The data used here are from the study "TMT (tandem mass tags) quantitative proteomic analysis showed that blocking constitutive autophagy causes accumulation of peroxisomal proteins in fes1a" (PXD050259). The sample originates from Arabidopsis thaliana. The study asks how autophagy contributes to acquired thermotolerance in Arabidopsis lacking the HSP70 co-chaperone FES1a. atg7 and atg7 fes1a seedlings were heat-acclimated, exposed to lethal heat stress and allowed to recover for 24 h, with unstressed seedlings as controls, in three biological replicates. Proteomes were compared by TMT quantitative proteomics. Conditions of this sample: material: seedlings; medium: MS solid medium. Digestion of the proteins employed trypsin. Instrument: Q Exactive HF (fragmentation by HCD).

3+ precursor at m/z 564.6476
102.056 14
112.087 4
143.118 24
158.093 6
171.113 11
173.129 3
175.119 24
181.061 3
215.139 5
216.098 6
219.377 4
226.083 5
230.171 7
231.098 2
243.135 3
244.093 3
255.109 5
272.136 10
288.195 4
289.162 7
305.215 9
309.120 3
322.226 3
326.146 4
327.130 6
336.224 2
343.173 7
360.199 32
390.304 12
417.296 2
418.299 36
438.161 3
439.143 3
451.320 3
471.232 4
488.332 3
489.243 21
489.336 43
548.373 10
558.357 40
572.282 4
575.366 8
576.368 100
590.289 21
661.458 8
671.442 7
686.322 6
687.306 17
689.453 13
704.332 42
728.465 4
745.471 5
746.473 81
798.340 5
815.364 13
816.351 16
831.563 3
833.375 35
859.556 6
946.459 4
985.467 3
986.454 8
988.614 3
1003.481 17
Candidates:
1) (+304.21)-LASIGLENTEANR - 99%
Mods: a TMTpro tag on the N-terminus; Elemental formula: C65[13C]7H123N19[15N]2O25; Share of listed intensity explained: 90%; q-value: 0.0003; Precursor neutral mass: 1690.921 Da
Annotated peaks: 102.056 imm(E), 112.087 imm(R-NH3), 143.118 int IG-CO, 158.093 y1-NH3, 171.113 int IG, 175.119 y1, 215.139 int LE-CO, 216.098 int NT, 226.083 int EN-H2O, 231.098 int TE, 243.135 int LE, 244.093 int EN, 272.136 y2-NH3, 289.162 y2, 305.215 tag ion, 343.173 y3-NH3, 360.199 y3, 390.304 a1, 418.299 b1, 471.232 y4-H2O, 489.243 y4, 489.336 b2, 548.373 a3, 558.357 b3-H2O, 572.282 y5-H2O, 576.368 b3, 590.289 y5, 661.458 a4, 671.442 b4-H2O, 686.322 y6-H2O, 687.306 y6-NH3, 689.453 b4, 704.332 y6, 728.465 b5-H2O, 746.473 b5, 815.364 y7-H2O, 816.351 y7-NH3, 831.563 a6, 833.375 y7, 859.556 b6, 946.459 y8, 985.467 y9-H2O, 986.454 y9-NH3, 1003.481 y9